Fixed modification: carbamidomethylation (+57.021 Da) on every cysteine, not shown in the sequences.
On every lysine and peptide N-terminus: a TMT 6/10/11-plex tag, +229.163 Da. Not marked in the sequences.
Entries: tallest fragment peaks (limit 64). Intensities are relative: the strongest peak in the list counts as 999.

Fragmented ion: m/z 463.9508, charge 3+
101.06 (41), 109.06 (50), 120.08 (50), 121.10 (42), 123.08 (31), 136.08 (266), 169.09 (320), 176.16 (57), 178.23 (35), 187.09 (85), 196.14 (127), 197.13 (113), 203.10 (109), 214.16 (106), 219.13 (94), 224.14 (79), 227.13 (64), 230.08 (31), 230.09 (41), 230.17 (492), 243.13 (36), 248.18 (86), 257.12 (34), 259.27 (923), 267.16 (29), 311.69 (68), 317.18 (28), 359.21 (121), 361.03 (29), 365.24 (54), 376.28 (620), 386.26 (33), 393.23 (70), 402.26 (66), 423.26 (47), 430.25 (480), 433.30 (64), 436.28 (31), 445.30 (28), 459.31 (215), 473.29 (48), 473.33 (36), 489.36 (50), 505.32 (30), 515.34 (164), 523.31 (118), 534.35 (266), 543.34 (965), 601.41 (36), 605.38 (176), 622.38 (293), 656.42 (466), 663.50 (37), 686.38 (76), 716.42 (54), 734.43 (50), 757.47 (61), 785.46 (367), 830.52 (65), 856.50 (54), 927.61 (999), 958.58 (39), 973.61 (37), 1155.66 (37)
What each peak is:
376.28: y1
534.35: y3
605.38: y4
734.43: y5
359.21: b1
430.25: b2
543.34: b3
656.42: b4
785.46: b5
856.50: b6
445.30: y2-H2O
716.42: y5-H2O
402.26: a2
515.34: a3
757.47: a5
230.17: cleaved tag
Potential peptides:
1) EAIIEAASK - 0.99
Modifications: only the fixed ones
Chemical formula: C56[13C]8H110N12[15N]2O19
Calculated mass: 1388.8281 Da
Matched intensity: 45%
Bonds covered: 7 of 8
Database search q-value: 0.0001
Source protein: 2-oxoisovalerate dehydrogenase subunit beta (bfmBAB, P37941)
Residues: 245-253
Protein's organism: Bacillus subtilis
Observed mass: 1388.831 Da

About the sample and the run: Taxonomy: Bacillus subtilis PY79. Experimental condition: strain: PY79; material: mature spores; extract: high pH reversed-phase peptide fraction; fraction: 3. Protease for the digest: trypsin. Measurements were performed with Orbitrap Fusion as the instrument.